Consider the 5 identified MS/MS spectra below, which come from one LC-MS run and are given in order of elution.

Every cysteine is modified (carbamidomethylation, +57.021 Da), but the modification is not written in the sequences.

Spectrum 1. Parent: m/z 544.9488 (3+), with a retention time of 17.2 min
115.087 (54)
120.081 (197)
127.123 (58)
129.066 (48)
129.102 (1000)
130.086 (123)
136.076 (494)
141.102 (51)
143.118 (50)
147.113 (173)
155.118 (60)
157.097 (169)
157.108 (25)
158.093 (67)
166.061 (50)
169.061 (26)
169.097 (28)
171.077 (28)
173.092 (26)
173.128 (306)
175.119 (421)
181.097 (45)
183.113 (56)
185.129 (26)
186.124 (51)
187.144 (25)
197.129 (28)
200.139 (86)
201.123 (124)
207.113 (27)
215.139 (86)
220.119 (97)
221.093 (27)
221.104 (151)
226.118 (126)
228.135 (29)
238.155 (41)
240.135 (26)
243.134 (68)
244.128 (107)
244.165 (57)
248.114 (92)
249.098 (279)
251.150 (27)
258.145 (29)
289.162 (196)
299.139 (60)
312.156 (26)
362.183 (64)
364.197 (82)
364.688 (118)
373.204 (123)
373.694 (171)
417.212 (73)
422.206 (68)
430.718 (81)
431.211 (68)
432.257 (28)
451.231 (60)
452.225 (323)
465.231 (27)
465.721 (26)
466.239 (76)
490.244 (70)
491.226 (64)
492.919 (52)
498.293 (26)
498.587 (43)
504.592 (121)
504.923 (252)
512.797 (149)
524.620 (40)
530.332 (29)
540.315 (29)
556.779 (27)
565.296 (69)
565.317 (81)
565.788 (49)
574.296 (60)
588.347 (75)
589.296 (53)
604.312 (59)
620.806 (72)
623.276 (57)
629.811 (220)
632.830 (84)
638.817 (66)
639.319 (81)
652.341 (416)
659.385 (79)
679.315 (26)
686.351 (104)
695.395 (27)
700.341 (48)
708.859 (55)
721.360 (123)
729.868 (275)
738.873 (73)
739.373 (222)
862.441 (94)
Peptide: GVSIEEVTSEDRRR
Certainty: 0.90
Peaks accounted for: y1 = 175.119 | y3(2+) = 244.165 | y9(2+) = 574.296 | y10(2+) = 638.817 | y12(2+) = 738.873 | y12(3+) = 492.919 | b2 = 157.097 | b3 = 244.128 | b13(2+) = 729.868 | y1-H2O = 157.108 | y1-NH3 = 158.093 | y7-H2O(2+) = 451.231 | y10-H2O(2+) = 629.811 | y11-H2O(2+) = 686.351 | b3-H2O = 226.118 | a2 = 129.102 | y10(2+) isotope = 639.319

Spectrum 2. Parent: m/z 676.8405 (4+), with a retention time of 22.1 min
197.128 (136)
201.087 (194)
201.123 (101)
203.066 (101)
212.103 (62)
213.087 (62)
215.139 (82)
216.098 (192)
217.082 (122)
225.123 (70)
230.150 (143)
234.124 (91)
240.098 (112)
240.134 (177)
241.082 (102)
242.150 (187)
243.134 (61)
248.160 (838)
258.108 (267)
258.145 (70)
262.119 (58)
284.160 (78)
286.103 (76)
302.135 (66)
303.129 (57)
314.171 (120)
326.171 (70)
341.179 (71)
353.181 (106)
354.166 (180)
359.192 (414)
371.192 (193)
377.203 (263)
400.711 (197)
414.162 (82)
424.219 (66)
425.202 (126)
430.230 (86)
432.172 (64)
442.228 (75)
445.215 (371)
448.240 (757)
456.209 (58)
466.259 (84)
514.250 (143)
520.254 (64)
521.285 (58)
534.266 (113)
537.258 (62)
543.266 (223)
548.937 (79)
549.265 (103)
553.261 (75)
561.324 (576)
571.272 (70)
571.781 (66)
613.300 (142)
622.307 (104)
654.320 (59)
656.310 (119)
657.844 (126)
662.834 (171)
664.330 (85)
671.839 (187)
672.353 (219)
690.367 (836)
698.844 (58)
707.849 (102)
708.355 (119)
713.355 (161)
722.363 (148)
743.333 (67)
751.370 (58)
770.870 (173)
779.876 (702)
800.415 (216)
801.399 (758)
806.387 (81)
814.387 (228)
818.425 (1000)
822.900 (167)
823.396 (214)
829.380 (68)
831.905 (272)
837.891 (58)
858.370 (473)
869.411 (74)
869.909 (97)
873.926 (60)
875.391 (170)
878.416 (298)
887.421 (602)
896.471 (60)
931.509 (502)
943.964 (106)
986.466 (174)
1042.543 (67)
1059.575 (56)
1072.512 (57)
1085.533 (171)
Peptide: SGSGRPNSDKVGTVTDSQIQEIAETK
Certainty: 0.99
Peaks accounted for: y2 = 248.160 | y3 = 377.203 | y4 = 448.240 | y5 = 561.324 | y6 = 690.367 | y7 = 818.425 | y8 = 931.509 | y8(2+) = 466.259 | y9 = 1059.575 | b5 = 445.215 | b7 = 656.310 | b9 = 858.370 | b10 = 986.466 | b11 = 1085.533 | b11(2+) = 543.266 | b12(2+) = 571.781 | b13(2+) = 622.307 | b14(2+) = 671.839 | b15(2+) = 722.363 | b16(2+) = 779.876 | b16(3+) = 520.254 | b17(2+) = 823.396 | b17(3+) = 549.265 | b18(2+) = 887.421 | b19(2+) = 943.964 | b21(2+) = 1072.512 | y2-H2O = 230.150 | y3-H2O = 359.192 | y4-H2O = 430.230 | y6-H2O = 672.353 | y7-H2O = 800.415 | y7-NH3 = 801.399 | y7-H2O(2+) = 400.711 | y9-NH3 = 1042.543 | y9-H2O(2+) = 521.285 | b11-H2O(2+) = 534.266 | b13-H2O(2+) = 613.300 | b14-H2O(2+) = 662.834 | b15-H2O(2+) = 713.355 | b16-H2O(2+) = 770.870 | b17-H2O(2+) = 814.387 | b18-H2O(2+) = 878.416 | int AE = 201.087 | int TV = 201.123 | int SD = 203.066 | int PN = 212.103 | int EI-CO = 215.139 | int SQ = 216.098 | int TD = 217.082 | int EI-H2O = 225.123 | int QE-H2O = 240.098 | int VGT-H2O = 240.134 | int QI = 242.150 | int EI = 243.134 | int QE = 258.108 | int VGT = 258.145 | int AET = 302.135 | int EIA = 314.171 | int IQE-H2O = 353.181 | int IQE = 371.192 | int PNSD = 414.162 | int TDSQ = 432.172 | int QEIA = 442.228

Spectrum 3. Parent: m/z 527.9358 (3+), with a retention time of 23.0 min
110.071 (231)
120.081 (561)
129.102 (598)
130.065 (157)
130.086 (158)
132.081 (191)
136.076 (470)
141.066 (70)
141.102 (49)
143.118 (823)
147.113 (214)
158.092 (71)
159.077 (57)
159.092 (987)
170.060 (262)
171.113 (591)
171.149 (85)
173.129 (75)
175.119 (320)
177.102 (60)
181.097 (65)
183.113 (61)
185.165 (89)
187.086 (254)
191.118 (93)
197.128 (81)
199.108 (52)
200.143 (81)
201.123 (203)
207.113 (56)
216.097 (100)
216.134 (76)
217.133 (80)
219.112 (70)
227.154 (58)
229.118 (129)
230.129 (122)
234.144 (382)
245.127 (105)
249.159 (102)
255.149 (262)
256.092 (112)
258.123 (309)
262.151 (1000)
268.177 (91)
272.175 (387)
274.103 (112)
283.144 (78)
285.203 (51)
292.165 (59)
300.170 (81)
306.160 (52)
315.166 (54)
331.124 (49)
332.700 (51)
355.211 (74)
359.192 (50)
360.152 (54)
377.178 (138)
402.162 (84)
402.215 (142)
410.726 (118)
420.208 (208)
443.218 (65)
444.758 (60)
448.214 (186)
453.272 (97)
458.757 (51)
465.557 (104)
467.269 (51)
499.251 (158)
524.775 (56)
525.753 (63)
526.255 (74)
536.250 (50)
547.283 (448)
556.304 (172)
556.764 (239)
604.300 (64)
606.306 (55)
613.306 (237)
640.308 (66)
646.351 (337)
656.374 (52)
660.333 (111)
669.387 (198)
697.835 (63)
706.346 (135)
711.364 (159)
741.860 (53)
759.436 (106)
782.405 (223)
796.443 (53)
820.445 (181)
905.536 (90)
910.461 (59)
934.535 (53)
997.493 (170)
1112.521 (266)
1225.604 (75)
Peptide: VAWLDSQAYKGESK
Certainty: 0.99
Peaks accounted for: y1 = 147.113 | y2 = 234.144 | y4 = 420.208 | y6 = 711.364 | y7 = 782.405 | y8 = 910.461 | y9 = 997.493 | y9(2+) = 499.251 | y10 = 1112.521 | y10(2+) = 556.764 | y11 = 1225.604 | y11(2+) = 613.306 | y12(2+) = 706.346 | y13(2+) = 741.860 | b2 = 171.113 | y1-H2O = 129.102 | y1-NH3 = 130.086 | y2-H2O = 216.134 | y11-H2O(2+) = 604.300 | y12-NH3(2+) = 697.835 | a2 = 143.118 | int GES-H2O = 256.092 | int GES = 274.103 | int KGE = 315.166 | int DSQ = 331.124 | int DSQA = 402.162 | immonium Y = 136.076 | immonium W = 159.092
Probably co-isolated: KRPFYQIVVADSR/3 at m/z 526.96, with y1 = 175.119 | y2 = 262.151 | b2 = 285.203 | y3 = 377.178 | y4 = 448.214 | y5 = 547.283 | y6 = 646.351 | y7 = 759.436 | b6 = 820.445

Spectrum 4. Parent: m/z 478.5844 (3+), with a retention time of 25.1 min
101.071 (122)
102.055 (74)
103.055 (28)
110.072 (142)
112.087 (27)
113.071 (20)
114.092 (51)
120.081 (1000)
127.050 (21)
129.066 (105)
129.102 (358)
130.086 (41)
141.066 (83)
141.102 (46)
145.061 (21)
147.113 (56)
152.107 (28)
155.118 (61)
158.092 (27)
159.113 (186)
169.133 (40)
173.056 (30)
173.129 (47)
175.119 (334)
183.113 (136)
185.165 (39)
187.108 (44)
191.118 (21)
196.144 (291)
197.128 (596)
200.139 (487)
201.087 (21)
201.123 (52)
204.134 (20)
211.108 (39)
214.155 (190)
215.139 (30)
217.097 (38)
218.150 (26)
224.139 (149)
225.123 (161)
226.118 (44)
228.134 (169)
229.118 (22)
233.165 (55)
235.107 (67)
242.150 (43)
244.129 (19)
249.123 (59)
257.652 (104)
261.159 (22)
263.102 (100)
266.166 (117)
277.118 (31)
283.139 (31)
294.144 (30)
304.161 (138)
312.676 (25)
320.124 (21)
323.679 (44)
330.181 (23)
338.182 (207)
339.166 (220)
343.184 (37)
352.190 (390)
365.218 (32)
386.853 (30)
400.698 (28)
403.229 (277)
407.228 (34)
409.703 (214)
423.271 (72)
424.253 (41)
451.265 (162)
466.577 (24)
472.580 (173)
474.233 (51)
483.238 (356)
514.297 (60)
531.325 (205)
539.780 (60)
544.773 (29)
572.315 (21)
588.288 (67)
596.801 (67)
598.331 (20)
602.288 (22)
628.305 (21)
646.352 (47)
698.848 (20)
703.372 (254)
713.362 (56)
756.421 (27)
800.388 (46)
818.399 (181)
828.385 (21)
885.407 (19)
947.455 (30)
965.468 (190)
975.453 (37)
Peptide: QLNIFDGDKVER
Certainty: 0.99
Peaks accounted for: y1 = 175.119 | y2 = 304.161 | y3 = 403.229 | y4 = 531.325 | y4(2+) = 266.166 | y5 = 646.352 | y5(2+) = 323.679 | y6 = 703.372 | y6(2+) = 352.190 | y7 = 818.399 | y7(2+) = 409.703 | y8 = 965.468 | y8(2+) = 483.238 | y9(2+) = 539.780 | y10(2+) = 596.801 | b2 = 242.150 | y1-NH3 = 158.092 | y4-NH3 = 514.297 | y4-NH3(2+) = 257.652 | y6-H2O(2+) = 343.184 | y7-H2O = 800.388 | y7-H2O(2+) = 400.698 | y8-H2O = 947.455 | y8-H2O(2+) = 474.233 | y10-NH3(2+) = 588.288 | b2-H2O = 224.139 | b2-NH3 = 225.123 | b3-H2O = 338.182 | b3-NH3 = 339.166 | b4-H2O = 451.265 | b5-H2O = 598.331 | b6-H2O = 713.362 | b8-H2O = 885.407 | a1 = 101.071 | a2 = 214.155 | precursor-H2O(3+) = 472.580 | int DG-CO = 145.061 | int DG = 173.056 | int LN-CO = 200.139 | int VE-CO = 201.123 | int VE-H2O = 211.108 | int LN = 228.134 | int VE = 229.118 | int IF-CO = 233.165 | int FD-CO = 235.107 | int DK = 244.129 | int IF = 261.159 | int FD = 263.102 | int FDG = 320.124 | immonium E = 102.055 | immonium R-NH3 = 112.087 | immonium F = 120.081

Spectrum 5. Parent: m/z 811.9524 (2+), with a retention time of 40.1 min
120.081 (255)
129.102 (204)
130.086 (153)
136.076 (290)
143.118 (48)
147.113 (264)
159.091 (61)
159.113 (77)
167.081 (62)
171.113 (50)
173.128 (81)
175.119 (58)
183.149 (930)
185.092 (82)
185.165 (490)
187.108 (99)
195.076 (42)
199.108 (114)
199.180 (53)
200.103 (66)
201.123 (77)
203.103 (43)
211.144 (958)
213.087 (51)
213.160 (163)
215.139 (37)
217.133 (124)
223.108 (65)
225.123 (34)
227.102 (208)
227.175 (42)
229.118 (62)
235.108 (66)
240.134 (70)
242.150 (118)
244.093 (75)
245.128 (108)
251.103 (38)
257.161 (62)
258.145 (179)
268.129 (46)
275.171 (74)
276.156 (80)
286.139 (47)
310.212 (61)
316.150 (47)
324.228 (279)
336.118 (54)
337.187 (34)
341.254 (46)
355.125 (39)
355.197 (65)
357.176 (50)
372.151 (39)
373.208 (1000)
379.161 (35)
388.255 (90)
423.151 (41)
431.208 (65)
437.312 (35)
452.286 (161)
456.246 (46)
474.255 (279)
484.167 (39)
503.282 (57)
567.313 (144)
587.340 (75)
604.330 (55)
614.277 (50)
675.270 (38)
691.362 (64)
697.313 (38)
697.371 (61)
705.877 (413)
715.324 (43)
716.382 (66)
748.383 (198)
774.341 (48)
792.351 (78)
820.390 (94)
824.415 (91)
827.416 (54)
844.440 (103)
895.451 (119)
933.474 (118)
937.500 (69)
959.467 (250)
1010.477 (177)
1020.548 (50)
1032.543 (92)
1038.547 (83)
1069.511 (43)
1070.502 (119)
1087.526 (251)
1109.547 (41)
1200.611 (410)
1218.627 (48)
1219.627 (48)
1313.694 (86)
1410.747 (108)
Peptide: LVPLLQDQELTPEK
Certainty: 0.99
Peaks accounted for: y1 = 147.113 | y2 = 276.156 | y3 = 373.208 | y4 = 474.255 | y5 = 587.340 | y6 = 716.382 | y7 = 844.440 | y8 = 959.467 | y9 = 1087.526 | y10 = 1200.611 | y11 = 1313.694 | y12 = 1410.747 | y12(2+) = 705.877 | b2 = 213.160 | b3 = 310.212 | y1-H2O = 129.102 | y1-NH3 = 130.086 | y2-H2O = 258.145 | y3-H2O = 355.197 | y4-H2O = 456.246 | y7-NH3 = 827.416 | y9-H2O = 1069.511 | y9-NH3 = 1070.502 | a2 = 185.165 | int PLL = 324.228 | int LQD = 357.176 | int QDQ = 372.151 | int PLLQ = 452.286 | int PLLQD = 567.313
Probably co-isolated: GTPFWVITNTNTNR/2 at m/z 810.91, with y1 = 175.119 | y7 = 820.390 | y8 = 933.474 | y9 = 1032.543 | y10 = 1218.627

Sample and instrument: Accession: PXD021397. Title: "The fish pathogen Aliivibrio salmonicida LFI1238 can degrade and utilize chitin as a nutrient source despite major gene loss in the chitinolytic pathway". Biological source: Aliivibrio salmonicida LFI1238. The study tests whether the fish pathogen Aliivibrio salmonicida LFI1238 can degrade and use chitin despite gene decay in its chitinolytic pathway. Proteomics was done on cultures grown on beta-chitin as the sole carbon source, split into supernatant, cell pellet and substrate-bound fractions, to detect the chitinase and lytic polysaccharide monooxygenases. Conditions of this sample: strain: LFI1238; medium: minimal medium with 1% beta-chitin as sole carbon source; time: mid-exponential phase. Cleavage enzyme: trypsin. Instrument: Q Exactive; fragmentation: HCD.